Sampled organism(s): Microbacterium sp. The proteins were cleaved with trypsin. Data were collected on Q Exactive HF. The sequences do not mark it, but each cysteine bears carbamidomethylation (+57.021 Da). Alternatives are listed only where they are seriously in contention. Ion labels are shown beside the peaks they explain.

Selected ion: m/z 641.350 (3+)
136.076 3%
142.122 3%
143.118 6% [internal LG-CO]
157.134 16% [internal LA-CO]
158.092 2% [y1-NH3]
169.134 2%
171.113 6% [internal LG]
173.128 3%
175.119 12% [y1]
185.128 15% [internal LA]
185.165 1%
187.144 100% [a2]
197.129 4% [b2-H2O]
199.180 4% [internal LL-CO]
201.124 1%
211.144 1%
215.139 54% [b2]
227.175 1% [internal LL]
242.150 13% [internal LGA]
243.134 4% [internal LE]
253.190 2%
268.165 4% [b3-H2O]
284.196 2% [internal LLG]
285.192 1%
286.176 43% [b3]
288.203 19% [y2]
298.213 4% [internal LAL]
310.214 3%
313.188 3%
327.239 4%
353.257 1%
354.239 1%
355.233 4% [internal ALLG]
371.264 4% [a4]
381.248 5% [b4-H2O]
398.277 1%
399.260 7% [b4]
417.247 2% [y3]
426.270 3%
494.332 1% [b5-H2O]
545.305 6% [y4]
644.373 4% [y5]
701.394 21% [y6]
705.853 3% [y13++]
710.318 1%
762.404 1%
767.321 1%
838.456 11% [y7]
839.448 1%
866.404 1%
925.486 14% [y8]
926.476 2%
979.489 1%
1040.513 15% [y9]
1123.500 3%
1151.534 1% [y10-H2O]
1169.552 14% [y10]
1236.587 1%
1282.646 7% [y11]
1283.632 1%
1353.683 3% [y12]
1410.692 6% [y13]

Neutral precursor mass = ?
By the relation M = (m/z − 1.00728) × 3, M is 1921.028 Da.

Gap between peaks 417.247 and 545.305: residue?
The distance between the peaks is 128.058, which fits the residue mass of glutamine (Q), 128.059.

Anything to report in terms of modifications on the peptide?
No reportable modification.

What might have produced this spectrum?
TLALLGALEDSHGVQELR
Conf.: 0.99

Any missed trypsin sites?
None present.

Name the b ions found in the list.
b2, b3 and b4.

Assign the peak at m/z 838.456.
At m/z 838.456 the ion is y7, which denotes the last 7 residues (HGVQELR), charge 1+.

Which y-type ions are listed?
y1, y2, y3, y4, y5, y6, y7, y8, y9, y10, y11, y12 and y13.